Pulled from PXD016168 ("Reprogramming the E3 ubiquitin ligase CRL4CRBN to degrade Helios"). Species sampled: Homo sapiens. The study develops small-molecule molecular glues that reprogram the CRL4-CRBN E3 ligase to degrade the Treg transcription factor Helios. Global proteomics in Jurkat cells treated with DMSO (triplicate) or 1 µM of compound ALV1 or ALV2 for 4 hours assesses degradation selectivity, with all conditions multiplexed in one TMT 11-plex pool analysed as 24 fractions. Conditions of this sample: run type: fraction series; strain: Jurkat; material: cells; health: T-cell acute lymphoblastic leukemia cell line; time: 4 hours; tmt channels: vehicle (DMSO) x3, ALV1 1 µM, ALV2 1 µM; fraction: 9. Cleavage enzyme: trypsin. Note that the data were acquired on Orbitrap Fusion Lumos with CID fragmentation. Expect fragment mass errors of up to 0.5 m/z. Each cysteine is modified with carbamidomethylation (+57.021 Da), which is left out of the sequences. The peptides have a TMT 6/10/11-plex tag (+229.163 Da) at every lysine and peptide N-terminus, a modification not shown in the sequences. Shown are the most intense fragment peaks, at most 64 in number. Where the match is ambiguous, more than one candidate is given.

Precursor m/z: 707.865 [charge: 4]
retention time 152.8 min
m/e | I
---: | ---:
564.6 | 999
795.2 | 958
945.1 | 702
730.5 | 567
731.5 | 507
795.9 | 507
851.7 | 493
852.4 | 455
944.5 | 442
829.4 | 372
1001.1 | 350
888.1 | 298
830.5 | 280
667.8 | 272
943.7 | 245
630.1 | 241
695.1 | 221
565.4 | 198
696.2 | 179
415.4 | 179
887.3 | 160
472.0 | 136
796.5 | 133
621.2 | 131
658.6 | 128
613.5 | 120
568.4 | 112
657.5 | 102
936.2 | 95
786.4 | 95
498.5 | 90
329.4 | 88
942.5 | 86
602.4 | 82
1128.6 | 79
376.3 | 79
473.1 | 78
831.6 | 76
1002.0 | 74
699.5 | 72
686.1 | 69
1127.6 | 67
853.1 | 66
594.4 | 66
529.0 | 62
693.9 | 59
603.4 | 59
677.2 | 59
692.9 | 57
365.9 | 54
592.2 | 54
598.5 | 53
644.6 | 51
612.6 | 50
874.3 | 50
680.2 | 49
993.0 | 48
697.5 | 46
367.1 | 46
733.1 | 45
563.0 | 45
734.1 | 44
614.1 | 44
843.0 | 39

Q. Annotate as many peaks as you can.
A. 795.2 is y(13)^2, 730.5 is y(12)^2 or b(4), 851.7 is y(14)^2, 944.5 is y(16)^2, 829.4 is b(5), 695.1 is y(11)^2, 415.4 is b(5)^2, 887.3 is y(15)^2, 472.0 is b(6)^2, 613.5 is y(10)^2, 498.5 is y(8)^2, 942.5 is b(6), 602.4 is b(3), 1127.6 is b(8), 853.1 is b(13)^2, 563.0 is y(9)^2

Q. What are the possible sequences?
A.
1. NEEQVLNAIEAYTEHRPEITSR - 99%

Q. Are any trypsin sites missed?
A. The peptide contains none.

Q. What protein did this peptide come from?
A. Protein zer-1 homolog (ZER1, Q7Z7L7), residues 352 to 373.

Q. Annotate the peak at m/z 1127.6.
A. At m/z 1127.6 the ion is b(8), which denotes the first 8 residues (NEEQVLNA), charge 1+.

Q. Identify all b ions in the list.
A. b3, b5, b6, b8 and b13.